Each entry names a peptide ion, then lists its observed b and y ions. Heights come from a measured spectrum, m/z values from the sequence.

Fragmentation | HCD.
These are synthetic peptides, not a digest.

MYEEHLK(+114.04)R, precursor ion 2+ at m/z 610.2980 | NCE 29
-----
175.119 (2300) (y1)
295.111 (4099) (b2)
334.204 (1800) (y4 2+)
398.725 (1200) (y5 2+)
417.257 (2900) (y2)
424.154 (2199) (b3)
463.246 (3701) (y6 2+)
530.341 (4299) (y3)
544.778 (8100) (y7 2+)
553.196 (400) (b4)
667.400 (7900) (y4)
690.255 (1500) (b5)
796.442 (6899) (y5)
803.339 (1100) (b6)
925.485 (9999) (y6)
1045.477 (1300) (b7)
1088.548 (3200) (y7)
-----

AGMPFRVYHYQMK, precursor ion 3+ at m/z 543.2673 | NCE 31
-----
129.066 (400) (b2)
136.075 (600) (Y immonium)
147.113 (500) (y1)
260.106 (200) (b3)
278.153 (700) (y2)
353.671 (200) (y5 2+)
406.212 (300) (y3)
530.263 (200) (b9 2+)
562.787 (200) (y8 2+)
569.275 (900) (y4)
611.795 (900) (b10 2+)
636.321 (600) (y9 2+)
660.329 (100) (b6)
675.824 (600) (b11 2+)
684.848 (9999) (y10 2+)
706.334 (700) (y5)
750.368 (900) (y11 2+)
759.397 (100) (b7)
778.879 (2500) (y12 2+)
869.397 (100) (y6)
922.460 (200) (b8)
1222.583 (100) (b10)
-----

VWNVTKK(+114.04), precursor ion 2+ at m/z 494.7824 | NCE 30
-----
261.156 (1100) (y1)
286.155 (3701) (b2)
389.251 (1600) (y2)
400.198 (1300) (b3)
445.248 (800) (y6 2+)
490.298 (3798) (y3)
499.266 (200) (b4)
589.367 (2800) (y4)
703.410 (9999) (y5)
889.489 (1300) (y6)
-----

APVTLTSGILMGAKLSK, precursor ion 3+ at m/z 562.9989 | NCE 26
-----
147.113 (667) (y1)
169.097 (3445) (b2)
234.145 (445) (y2)
268.166 (1778) (b3)
302.195 (333) (y6 2+)
347.229 (333) (y3)
367.715 (1111) (y7 2+)
369.213 (1000) (b4)
424.257 (1667) (y8 2+)
475.324 (111) (y4)
482.297 (555) (b5)
509.310 (778) (y10 2+)
546.361 (333) (y5)
552.826 (2001) (y11 2+)
583.345 (111) (b6)
659.892 (3668) (y13 2+)
710.416 (9999) (y14 2+)
727.398 (1000) (b8)
734.423 (3668) (y7)
759.950 (8664) (y15 2+)
808.476 (778) (y16 2+)
840.483 (1667) (b9)
847.507 (2001) (y8)
953.567 (555) (b10)
1017.612 (445) (y10)
1104.645 (778) (y11)
1205.692 (445) (y12)
-----

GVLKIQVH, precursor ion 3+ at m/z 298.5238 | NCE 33
-----
156.077 (9999) (y1)
157.097 (600) (b2)
255.145 (4099) (y2)
270.181 (400) (b3)
312.695 (900) (y5 2+)
369.237 (300) (y6 2+)
383.204 (900) (y3)
496.288 (2900) (y4)
624.383 (1000) (y5)
-----

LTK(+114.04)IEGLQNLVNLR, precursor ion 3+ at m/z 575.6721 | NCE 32
-----
175.119 (1100) (y1)
215.139 (1300) (b2)
288.203 (700) (y2)
307.703 (100) (y5 2+)
364.724 (100) (y6 2+)
402.246 (4399) (y3)
428.754 (200) (y7 2+)
435.258 (400) (b7 2+)
457.277 (1000) (b3)
499.287 (300) (b8 2+)
501.314 (9999) (y4)
556.309 (400) (b9 2+)
570.361 (500) (b4)
612.851 (200) (b10 2+)
614.398 (3300) (y5)
699.404 (700) (b5)
728.441 (7001) (y6)
755.939 (300) (y12 2+)
756.425 (1999) (b6)
806.462 (200) (y13 2+)
856.500 (1700) (y7)
869.509 (1200) (b7)
997.568 (400) (b8)
1026.605 (400) (y9)
1111.611 (300) (b9)
1155.648 (500) (y10)
1268.732 (200) (y11)
-----

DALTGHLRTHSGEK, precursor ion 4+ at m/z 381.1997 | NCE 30
-----
147.113 (2717) (y1)
167.092 (435) (y3 2+)
187.071 (2827) (b2)
276.155 (435) (y2)
333.177 (1087) (y3)
355.525 (2717) (y9 3+)
374.532 (2717) (y10 3+)
407.712 (652) (y7 2+)
408.214 (5219) (y11 3+)
420.209 (2391) (y4)
445.909 (870) (y12 3+)
464.254 (3044) (y8 2+)
532.783 (2827) (y9 2+)
561.294 (6630) (y10 2+)
595.307 (761) (b11 2+)
611.818 (9999) (y11 2+)
658.315 (217) (y6)
814.417 (217) (y7)
927.501 (543) (y8)
-----

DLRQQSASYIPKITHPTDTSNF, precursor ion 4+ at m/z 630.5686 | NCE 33
-----
166.086 (9999) (y1)
229.118 (800) (b2)
257.143 (200) (b4 2+)
280.129 (500) (y2)
321.172 (300) (b5 2+)
364.688 (700) (b6 2+)
385.219 (600) (b3)
400.206 (300) (b7 2+)
443.723 (800) (b8 2+)
513.278 (500) (b4)
525.254 (400) (b9 2+)
545.279 (300) (y14 3+)
580.313 (100) (b15 3+)
581.796 (200) (b10 2+)
630.323 (400) (b11 2+)
641.337 (600) (b5)
646.346 (600) (b17 3+)
679.341 (400) (y12 2+)
684.688 (1200) (b18 3+)
694.370 (100) (b12 2+)
718.371 (900) (b19 3+)
728.369 (300) (b6)
747.382 (400) (b20 3+)
750.912 (100) (b13 2+)
785.396 (600) (b21 3+)
799.406 (400) (b7)
801.436 (200) (b14 2+)
869.965 (1400) (b15 2+)
886.438 (900) (b8)
1049.501 (1800) (b9)
1162.585 (1200) (b10)
-----

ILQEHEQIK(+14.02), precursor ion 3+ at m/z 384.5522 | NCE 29
-----
161.128 (4799) (y1)
227.175 (1000) (b2)
274.213 (1899) (y2)
334.690 (6401) (y5 2+)
399.211 (900) (y6 2+)
402.271 (3701) (y3)
463.241 (2800) (y7 2+)
519.783 (9999) (y8 2+)
531.314 (7099) (y4)
668.373 (8798) (y5)
797.415 (9901) (y6)
878.437 (300) (b7)
925.474 (1300) (y7)
-----